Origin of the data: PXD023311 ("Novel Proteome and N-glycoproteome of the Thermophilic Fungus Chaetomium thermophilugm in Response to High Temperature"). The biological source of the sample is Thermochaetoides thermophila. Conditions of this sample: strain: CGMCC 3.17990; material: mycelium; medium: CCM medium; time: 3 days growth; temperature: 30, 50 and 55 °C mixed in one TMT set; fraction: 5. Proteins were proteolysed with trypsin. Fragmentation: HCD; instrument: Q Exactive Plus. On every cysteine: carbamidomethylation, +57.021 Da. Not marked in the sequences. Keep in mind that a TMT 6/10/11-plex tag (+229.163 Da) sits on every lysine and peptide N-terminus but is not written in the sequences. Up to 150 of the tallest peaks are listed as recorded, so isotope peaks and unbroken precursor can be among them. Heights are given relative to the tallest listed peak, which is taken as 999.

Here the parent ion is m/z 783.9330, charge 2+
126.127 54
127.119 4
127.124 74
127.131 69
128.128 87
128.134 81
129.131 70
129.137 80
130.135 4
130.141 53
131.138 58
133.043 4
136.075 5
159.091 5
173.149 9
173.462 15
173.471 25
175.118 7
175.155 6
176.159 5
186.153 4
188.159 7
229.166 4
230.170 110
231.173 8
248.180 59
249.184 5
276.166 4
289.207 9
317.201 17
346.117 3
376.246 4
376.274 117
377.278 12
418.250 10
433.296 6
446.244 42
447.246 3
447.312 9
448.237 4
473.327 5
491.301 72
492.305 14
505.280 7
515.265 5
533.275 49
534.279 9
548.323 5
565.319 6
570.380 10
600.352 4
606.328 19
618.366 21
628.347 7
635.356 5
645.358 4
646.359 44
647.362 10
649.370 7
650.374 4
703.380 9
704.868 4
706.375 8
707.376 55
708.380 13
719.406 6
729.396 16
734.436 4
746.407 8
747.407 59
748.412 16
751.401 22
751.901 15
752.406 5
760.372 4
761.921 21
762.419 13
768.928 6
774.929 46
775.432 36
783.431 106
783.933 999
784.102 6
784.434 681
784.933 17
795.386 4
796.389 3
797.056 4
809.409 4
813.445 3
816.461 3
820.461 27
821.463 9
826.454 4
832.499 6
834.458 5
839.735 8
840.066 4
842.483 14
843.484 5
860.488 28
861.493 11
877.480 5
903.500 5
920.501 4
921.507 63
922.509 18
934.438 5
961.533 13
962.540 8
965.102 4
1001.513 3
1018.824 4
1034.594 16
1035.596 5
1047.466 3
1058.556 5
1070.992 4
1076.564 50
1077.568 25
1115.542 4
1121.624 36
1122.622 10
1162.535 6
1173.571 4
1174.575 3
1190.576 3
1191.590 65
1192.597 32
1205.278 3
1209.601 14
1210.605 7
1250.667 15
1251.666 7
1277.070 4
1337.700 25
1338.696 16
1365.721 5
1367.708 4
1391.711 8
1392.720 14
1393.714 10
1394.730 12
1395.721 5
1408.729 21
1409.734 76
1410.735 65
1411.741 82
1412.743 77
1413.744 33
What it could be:
#1 SESITITN(deam)DK 0.99
Chemical formula: C61[13C]8H117N13[15N]2O25
Monoisotopic mass: 1565.8554 Da
Precursor error: -2.5 ppm
Bonds covered: 9 of 9
From protein: Endoplasmic reticulum chaperone BiP (CTHT_0044200, G0S916)
Location: 531-540
Observed mass: 1565.851 Da
Residues the ladder does not order: none
Peak annotations: 376.274 (y1) | 491.301 (y2) | 606.328 (y3) | 707.376 (y4) | 820.461 (y5) | 921.507 (y6) | 1034.594 (y7) | 1121.624 (y8) | 1250.667 (y9) | 317.201 (b1) | 446.244 (b2) | 533.275 (b3) | 646.359 (b4) | 747.407 (b5) | 860.488 (b6) | 961.533 (b7) | 1076.564 (b8) | 1191.590 (b9) | 903.500 (y6-H2O) | 515.265 (b3-H2O) | 628.347 (b4-H2O) | 729.396 (b5-H2O) | 842.483 (b6-H2O) | 1058.556 (b8-H2O) | 1173.571 (b9-H2O) | 289.207 (a1) | 418.250 (a2) | 505.280 (a3) | 618.366 (a4) | 832.499 (a6) | 774.929 (precursor-H2O^2) | 783.933 (precursor^2) | 230.170 (whole tag) | 126.127 (reporter) | 127.119 (reporter) | 127.124 (reporter) | 127.131 (reporter) | 128.128 (reporter) | 128.134 (reporter) | 129.131 (reporter) | 129.137 (reporter) | 130.135 (reporter) | 130.141 (reporter) | 131.138 (reporter) | 231.173 (whole tag M+1) | 377.278 (y1 M+1) | 447.246 (b2 M+1) | 492.305 (y2 M+1) | 534.279 (b3 M+1) | 647.362 (b4 M+1) | 708.380 (y4 M+1) | 748.412 (b5 M+1) | 775.432 (precursor-H2O^2 M+1) | 784.434 (precursor^2 M+1) | 784.933 (precursor^2 M+2) | 821.463 (y5 M+1) | 843.484 (b6-H2O M+1) | 861.493 (b6 M+1) | 922.509 (y6 M+1) | 962.540 (b7 M+1) | 1035.596 (y7 M+1) | 1077.568 (b8 M+1) | 1122.622 (y8 M+1) | 1174.575 (b9-H2O M+1) | 1192.597 (b9 M+1) | 1251.666 (y9 M+1)